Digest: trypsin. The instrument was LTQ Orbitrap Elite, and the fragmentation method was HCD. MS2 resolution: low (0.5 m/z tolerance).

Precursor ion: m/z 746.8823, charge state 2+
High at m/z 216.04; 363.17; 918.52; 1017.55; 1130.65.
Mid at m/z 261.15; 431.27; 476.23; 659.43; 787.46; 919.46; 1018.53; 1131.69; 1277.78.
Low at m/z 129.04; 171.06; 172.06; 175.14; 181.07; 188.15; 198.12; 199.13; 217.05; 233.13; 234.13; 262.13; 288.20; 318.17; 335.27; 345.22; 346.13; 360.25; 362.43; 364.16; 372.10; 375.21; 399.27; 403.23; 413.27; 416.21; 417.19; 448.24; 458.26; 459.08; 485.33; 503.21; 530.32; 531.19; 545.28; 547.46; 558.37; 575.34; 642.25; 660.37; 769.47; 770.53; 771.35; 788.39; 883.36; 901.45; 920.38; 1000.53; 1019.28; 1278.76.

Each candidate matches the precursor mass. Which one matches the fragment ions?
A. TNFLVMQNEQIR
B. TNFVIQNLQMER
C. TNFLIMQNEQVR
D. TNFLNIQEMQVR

A = TNFLVMQNEQIR.

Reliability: 0.99
Peak labels: 175.14 (y1), 188.15 (a2), 198.12 (b2-H2O), 216.04 (b2), 288.20 (y2), 335.27 (a3), 345.22 (b3-H2O), 363.17 (b3), 364.16 (b3+i), 399.27 (y3-NH3), 416.21 (y3), 417.19 (y3+i), 448.24 (a4), 458.26 (b4-H2O), 476.23 (b4), 545.28 (y4), 547.46 (a5), 558.37 (b5-NH3), 575.34 (b5), 642.25 (y5-NH3), 659.43 (y5), 660.37 (y5+i), 769.47 (y6-H2O), 787.46 (y6), 788.39 (y6+i), 901.45 (y7-NH3), 918.52 (y7), 919.46 (y7+i), 1000.53 (y8-NH3), 1017.55 (y8), 1018.53 (y8+i), 1130.65 (y9), 1131.69 (y9+i), 1277.78 (y10), 1278.76 (y10+i)